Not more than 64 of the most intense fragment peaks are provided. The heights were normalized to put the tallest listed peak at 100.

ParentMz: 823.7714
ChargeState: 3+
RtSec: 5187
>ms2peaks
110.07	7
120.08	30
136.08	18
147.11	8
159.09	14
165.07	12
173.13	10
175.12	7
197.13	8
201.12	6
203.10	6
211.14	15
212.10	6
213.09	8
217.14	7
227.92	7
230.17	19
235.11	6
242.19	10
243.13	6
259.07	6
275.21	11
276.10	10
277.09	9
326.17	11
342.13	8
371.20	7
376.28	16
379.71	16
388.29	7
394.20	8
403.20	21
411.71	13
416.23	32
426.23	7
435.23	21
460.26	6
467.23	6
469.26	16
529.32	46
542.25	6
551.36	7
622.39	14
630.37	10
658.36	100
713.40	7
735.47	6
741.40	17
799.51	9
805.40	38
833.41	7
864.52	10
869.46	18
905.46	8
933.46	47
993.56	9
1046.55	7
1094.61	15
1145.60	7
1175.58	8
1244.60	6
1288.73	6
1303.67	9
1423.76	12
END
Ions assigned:
mz,ion
136.08,imm Y
230.17,whole tag
416.23,b2
529.32,b3
630.37,a4
658.36,b4
741.40,b5-CH4SO
805.40,b5
869.46,b6-CH4SO
905.46,a6
933.46,b6
1046.55,b7
1175.58,b8
1244.60,b9-H2O
Interpretation: [TMT6plex]-ADLEM[Oxidation]QIESLK[TMT6plex]EELAYL [probable]
Modified residues: a TMT 6/10/11-plex tag on the N-terminus, oxidation on M5 and a TMT 6/10/11-plex tag on K11
Elemental formula: C104[13C]8H183N21[15N]2O36S
Mass error: -8.2 ppm
Matched intensity: 43%
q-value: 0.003
Protein match: Keratin, type I cytoskeletal 14 (KRT14, P02533)
Species: Homo sapiens
Observed mass: 2468.292 Da
Peptide ends: one end was not made by the enzyme
Order not fixed by the main ion series: A1-D2, S9-L17

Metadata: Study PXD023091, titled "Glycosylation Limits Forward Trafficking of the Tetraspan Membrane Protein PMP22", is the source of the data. This sample is of Homo sapiens origin. Recorded for this sample: strain: HEK293; material: cell lysate; treatment: anti-myc co-immunoprecipitation (PMP22 bait); extract: anti-myc immunoprecipitate; method: TMT 6-plex, MudPIT LC-MS/MS. The proteins were cleaved with trypsin. Fragmentation technique: HCD.